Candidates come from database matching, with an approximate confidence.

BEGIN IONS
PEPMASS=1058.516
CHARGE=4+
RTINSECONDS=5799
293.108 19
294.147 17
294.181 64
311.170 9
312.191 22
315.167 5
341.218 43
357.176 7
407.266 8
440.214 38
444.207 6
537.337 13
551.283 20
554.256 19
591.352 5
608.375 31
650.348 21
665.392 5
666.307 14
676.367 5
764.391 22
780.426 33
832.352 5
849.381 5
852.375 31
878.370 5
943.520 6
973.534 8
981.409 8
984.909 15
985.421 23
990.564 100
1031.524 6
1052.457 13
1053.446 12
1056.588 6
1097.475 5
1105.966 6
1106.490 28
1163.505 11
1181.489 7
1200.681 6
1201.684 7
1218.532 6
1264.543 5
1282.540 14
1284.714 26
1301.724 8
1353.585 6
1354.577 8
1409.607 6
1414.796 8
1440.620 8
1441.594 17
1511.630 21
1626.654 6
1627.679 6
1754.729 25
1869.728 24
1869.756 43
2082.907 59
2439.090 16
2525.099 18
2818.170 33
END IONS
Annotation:
- y2+ +M[+15.9949]K, 294.147
- y4+ +KE, 551.283
- y5+ +D, 666.307
- y7+ +GE, 852.375
- y8+ +E, 981.409
- y9+ +A, 1052.457
- y10+ +E, 1181.489
- y11+ +T, 1282.540
- y12+ +A, 1353.585
- y13+ +S, 1440.620
- y14+ +A, 1511.630
- y15+ +D, 1626.654
- y17+ +GA, 1754.729
- y18+ +D, 1869.756
- y19++ +V, 984.909
- y21++ +EL, 1105.966
- y24+ +SNL, 2525.099
- b3+ +ILN, 341.218
- b5+ +PV, 537.337
- b6+ +A, 608.375
- b7+ +G, 665.392
- b8+ +D, 780.426
- b10+ +PL, 990.564
- b12+ +PL, 1200.681
- b13+ +T, 1301.724
- b14+ +I, 1414.796
- y10-H2O+, 1163.505
- y11-H2O+, 1264.543
- y21-NH3++, 1097.475
- b6-NH3+, 591.352
- b10-NH3+, 973.534
- b13-NH3+, 1284.714
- PLT-H2O internal, 294.181
- NPV internal, 311.170
- PLT internal, 312.191
- SNL internal, 315.167
- NLE internal, 357.176
- PVAGD internal, 440.214
- ESNL internal, 444.207
- b12+ iso1, 1201.684
- y12+ iso1, 1354.577
Match: ILNPVAGDPLPLTIYESNLELVDGADASATEAEGEDKEM[+15.9949]K
Assignment confidence: confident
Modifications: oxidation on M39
Theoretical neutral mass: 4230.0413 Da
Bonds covered: 26 of 39
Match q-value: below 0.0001
Neutral mass: 4230.035 Da
Residues whose order the peaks leave open: I1-N3, P4-V5, P9-L10, P11-L12, Y15-E16, S17-L19, E20-L21, G24-A25, G34-E35, K37-E38, M39-K40

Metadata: Species sampled: Sordaria macrospora. Digestion was done with trypsin.